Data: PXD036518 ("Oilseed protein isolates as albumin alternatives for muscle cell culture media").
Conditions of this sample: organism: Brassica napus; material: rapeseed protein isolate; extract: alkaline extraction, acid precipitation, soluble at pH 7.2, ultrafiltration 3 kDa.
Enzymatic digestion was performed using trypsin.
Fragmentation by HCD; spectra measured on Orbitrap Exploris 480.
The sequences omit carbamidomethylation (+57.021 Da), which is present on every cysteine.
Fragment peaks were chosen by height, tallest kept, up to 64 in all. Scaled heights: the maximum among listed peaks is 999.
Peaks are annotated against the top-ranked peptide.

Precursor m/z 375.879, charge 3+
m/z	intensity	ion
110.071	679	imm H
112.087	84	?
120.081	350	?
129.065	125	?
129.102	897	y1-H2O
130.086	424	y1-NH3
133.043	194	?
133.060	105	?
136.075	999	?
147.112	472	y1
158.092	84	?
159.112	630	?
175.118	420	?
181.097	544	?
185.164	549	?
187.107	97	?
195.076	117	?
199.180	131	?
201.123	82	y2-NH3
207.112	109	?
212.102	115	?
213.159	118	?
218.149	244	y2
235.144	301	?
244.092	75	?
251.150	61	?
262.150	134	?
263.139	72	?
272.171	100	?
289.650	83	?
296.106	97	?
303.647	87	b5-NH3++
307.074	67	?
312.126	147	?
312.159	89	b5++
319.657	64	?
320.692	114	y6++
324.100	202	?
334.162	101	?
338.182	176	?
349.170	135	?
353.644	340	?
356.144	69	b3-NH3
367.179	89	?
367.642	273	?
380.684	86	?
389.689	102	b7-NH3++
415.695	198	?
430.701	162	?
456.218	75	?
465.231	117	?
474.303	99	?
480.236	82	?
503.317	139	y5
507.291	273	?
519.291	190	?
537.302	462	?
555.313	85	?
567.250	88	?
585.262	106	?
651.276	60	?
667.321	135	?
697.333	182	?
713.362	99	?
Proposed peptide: KEDLHATIAK, probability 75% / SVLLKEDGHK, probability 10%